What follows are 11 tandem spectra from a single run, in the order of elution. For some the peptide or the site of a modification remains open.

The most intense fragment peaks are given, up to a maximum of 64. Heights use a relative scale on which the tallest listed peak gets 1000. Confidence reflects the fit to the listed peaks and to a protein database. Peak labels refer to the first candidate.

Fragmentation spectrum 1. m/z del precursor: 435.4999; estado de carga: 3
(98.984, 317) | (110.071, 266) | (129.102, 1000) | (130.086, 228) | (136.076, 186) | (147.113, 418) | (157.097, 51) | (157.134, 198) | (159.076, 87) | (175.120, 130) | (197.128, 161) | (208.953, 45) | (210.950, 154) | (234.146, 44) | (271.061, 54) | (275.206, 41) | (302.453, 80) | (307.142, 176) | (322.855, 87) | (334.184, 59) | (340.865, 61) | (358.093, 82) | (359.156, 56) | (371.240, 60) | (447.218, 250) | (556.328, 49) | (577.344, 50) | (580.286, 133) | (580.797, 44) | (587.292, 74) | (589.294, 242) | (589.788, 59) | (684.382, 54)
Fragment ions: no ion series assigned
Shortlist: no peptide assigned

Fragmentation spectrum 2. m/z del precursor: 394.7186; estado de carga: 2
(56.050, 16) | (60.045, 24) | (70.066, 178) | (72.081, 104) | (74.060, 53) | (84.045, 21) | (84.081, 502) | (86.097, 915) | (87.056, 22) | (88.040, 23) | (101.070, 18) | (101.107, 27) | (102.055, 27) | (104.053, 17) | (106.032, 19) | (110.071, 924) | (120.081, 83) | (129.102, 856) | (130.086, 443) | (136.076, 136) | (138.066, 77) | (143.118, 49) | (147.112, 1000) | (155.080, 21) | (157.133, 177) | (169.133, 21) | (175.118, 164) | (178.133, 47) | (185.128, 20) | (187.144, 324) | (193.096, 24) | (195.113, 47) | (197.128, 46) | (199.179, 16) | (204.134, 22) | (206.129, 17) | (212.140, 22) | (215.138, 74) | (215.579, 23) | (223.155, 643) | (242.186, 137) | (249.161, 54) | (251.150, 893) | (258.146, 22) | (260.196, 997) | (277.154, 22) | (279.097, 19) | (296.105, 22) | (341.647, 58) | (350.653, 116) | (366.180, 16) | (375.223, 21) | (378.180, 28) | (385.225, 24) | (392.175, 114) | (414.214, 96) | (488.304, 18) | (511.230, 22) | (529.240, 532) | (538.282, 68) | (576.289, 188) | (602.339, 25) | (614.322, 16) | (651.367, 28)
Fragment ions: no ion series assigned
Shortlist: unassigned

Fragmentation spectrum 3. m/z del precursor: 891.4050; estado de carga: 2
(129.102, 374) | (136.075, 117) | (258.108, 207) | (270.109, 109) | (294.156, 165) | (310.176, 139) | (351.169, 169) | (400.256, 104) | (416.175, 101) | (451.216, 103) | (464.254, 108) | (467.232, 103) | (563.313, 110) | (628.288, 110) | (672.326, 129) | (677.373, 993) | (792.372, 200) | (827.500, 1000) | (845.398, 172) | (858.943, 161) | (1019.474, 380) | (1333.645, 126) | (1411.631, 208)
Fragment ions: no ion series assigned
Shortlist: unassigned

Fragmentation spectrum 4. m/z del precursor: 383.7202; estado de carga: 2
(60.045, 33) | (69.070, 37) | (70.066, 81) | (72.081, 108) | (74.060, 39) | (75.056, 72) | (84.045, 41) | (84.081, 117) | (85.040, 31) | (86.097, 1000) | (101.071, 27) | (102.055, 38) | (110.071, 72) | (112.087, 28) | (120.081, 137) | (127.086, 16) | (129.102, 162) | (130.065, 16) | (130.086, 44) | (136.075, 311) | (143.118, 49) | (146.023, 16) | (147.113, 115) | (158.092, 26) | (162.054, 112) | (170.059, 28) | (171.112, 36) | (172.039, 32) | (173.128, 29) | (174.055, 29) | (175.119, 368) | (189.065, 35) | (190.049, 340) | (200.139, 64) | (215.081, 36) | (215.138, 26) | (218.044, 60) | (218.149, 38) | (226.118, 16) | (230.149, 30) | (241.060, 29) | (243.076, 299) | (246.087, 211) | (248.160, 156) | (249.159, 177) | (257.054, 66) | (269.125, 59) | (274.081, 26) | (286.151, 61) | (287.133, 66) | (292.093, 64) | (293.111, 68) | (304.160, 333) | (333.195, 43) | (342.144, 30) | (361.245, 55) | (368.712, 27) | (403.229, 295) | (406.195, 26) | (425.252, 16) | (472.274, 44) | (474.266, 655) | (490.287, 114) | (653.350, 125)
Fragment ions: no ion series assigned
Shortlist: not identified

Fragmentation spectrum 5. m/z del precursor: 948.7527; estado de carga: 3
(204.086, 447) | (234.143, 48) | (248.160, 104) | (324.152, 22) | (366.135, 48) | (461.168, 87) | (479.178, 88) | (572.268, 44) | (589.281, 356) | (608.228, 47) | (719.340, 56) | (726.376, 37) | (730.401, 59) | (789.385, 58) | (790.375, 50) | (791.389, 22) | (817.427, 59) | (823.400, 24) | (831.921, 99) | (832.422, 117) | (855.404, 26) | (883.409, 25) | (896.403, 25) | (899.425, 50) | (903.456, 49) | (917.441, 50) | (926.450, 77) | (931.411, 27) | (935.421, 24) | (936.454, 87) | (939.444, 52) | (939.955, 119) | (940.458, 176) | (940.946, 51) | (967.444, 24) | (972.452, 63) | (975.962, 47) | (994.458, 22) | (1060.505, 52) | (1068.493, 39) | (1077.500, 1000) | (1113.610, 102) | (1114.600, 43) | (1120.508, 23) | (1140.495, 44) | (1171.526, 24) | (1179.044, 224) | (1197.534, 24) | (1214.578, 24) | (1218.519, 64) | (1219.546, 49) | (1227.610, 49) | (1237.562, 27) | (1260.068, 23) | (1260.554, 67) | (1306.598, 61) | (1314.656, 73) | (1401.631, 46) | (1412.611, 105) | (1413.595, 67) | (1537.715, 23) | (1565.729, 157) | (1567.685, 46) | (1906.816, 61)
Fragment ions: no ion series assigned
Shortlist: not identified

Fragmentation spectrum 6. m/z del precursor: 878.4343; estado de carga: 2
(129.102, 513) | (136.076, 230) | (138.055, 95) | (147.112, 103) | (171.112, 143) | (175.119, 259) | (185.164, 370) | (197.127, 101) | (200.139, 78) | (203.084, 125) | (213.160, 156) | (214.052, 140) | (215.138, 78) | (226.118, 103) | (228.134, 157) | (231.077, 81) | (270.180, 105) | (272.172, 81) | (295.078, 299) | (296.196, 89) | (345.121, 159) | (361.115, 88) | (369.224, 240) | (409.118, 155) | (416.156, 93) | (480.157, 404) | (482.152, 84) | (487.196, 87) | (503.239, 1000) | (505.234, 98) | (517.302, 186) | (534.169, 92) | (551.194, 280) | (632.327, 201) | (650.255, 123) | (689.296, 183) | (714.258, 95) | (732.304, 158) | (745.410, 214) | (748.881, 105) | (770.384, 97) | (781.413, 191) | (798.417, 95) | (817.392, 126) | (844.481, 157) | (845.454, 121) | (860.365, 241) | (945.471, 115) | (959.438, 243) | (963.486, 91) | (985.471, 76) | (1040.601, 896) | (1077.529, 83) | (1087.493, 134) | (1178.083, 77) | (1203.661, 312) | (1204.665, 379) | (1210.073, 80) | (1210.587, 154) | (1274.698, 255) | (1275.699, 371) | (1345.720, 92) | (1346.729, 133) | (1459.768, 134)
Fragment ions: no ion series assigned
Shortlist: unidentified

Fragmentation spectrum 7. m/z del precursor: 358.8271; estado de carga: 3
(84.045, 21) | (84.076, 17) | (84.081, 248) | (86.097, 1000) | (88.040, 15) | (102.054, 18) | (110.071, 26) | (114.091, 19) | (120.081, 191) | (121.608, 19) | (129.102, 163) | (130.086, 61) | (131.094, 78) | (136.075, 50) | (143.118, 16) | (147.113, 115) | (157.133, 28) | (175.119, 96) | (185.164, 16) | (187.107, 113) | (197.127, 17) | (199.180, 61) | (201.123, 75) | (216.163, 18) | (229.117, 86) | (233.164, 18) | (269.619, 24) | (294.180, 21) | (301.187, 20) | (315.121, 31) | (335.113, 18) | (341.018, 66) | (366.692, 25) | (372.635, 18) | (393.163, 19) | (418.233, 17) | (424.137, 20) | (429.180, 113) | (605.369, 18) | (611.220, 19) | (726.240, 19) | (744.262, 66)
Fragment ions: no ion series assigned
Shortlist: unknown

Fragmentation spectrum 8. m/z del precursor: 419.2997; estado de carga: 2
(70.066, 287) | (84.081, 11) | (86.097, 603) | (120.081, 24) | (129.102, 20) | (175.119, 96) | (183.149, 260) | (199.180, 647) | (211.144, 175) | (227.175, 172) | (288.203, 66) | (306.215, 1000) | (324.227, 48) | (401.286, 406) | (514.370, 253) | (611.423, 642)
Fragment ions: immonium P at 70.066, immonium L/I at 86.097, y(1) at 175.119, internal-LP-CO at 183.149, a(2) at 199.180, internal-LP at 211.144, b(2) at 227.175, y(2) at 288.203, y(5)++ at 306.215, b(3) at 324.227, y(3) at 401.286, y(4) at 514.370, y(5) at 611.423
Shortlist:
1. LLPLIIR, 70%
2. IIPILLR, 10%
The sequence fits with Ile and with Leu.

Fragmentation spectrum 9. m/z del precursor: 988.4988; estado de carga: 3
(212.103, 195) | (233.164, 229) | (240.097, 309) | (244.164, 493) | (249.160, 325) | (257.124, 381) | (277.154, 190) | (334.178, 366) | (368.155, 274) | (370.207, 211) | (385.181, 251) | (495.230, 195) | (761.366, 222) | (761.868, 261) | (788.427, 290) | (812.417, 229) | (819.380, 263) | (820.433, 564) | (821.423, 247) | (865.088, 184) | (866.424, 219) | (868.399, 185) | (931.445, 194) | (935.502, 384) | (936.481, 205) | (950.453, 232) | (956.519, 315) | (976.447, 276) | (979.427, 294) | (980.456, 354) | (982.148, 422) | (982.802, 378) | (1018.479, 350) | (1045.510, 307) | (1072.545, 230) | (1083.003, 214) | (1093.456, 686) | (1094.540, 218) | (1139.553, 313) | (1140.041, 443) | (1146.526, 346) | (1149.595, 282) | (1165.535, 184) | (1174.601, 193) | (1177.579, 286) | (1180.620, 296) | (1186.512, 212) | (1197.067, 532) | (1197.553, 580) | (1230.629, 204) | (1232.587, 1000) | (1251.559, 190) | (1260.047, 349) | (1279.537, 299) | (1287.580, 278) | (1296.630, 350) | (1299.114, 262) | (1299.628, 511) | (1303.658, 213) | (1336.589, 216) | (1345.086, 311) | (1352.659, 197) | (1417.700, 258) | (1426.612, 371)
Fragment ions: no ion series assigned
Shortlist: no confident match

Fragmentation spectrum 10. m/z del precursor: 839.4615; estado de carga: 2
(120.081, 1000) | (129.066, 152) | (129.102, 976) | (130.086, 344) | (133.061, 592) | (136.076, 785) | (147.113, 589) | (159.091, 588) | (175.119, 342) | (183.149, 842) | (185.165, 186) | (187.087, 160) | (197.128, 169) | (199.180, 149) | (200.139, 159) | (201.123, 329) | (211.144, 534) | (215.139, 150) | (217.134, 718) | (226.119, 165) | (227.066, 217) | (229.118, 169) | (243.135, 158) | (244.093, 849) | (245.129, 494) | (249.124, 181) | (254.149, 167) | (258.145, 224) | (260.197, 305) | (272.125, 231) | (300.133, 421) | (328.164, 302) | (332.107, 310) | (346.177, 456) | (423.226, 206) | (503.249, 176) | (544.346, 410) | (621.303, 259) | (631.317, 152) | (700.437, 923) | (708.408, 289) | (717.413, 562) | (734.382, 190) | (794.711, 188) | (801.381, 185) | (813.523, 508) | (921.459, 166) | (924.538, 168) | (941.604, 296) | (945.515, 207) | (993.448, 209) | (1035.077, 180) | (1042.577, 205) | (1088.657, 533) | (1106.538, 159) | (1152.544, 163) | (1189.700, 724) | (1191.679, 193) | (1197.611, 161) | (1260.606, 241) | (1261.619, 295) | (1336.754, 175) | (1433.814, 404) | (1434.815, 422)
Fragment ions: no ion series assigned
Shortlist: none found

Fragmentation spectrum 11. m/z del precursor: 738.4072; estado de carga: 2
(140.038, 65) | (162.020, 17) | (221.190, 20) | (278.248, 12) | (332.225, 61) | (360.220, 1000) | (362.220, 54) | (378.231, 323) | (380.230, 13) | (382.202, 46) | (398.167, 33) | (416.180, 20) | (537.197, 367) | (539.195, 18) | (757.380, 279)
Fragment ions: no ion series assigned
Shortlist: none found

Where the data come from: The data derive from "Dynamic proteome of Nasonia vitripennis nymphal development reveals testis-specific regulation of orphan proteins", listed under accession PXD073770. Species of origin: Nasonia vitripennis. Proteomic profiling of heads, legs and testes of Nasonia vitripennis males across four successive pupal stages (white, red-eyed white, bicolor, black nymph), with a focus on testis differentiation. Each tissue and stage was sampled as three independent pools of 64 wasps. Peptides were produced with trypsin as the protease. Mass spectrometer used: Q Exactive HF.